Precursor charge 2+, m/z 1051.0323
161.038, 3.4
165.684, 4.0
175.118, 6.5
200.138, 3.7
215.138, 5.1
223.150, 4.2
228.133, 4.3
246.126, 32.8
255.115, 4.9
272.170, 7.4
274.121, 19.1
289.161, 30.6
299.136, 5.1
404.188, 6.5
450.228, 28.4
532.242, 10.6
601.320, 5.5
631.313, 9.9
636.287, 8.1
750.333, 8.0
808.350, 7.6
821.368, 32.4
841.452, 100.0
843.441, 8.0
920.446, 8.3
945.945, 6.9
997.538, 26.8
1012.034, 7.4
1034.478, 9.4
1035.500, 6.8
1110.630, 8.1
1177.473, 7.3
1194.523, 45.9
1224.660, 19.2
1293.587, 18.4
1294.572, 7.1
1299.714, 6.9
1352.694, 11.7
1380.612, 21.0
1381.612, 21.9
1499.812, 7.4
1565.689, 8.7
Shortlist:
1. C(cam)IITNM(ox)QNLGVPIVQDGGR, high
Precursor error: +2.1 ppm
Matched intensity: 47%
Backbone bonds with an ion: 10 of 18
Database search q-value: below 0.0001
From protein: STXBP1 (MEDL_53419, A0A8S3UIT7)
Taxon: Mytilus edulis
Order taken from the database: C1-I2, I3-Q7, G10-V11, P12-I13
Peak identities:
y8+ 841.452
a2+ 246.126
y3+ 289.161
y10+ 997.538
y12+ 1224.660
b2+ 274.121
y5+ 532.242
y6+ 631.313
y11+ 1110.630
y1+ 175.118
y4+ 404.188
int IT 215.138
int NL 228.133
int NL-CO 200.138

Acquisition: Sample: Mytilus edulis. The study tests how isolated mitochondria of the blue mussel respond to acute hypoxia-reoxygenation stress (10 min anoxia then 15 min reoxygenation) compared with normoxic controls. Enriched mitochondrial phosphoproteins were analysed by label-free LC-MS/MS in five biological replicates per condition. Sample details: material: digestive gland mitochondria; extract: phosphoprotein enrichment; treatment: normoxic control. Digested with trypsin. Which instrument? Q Exactive.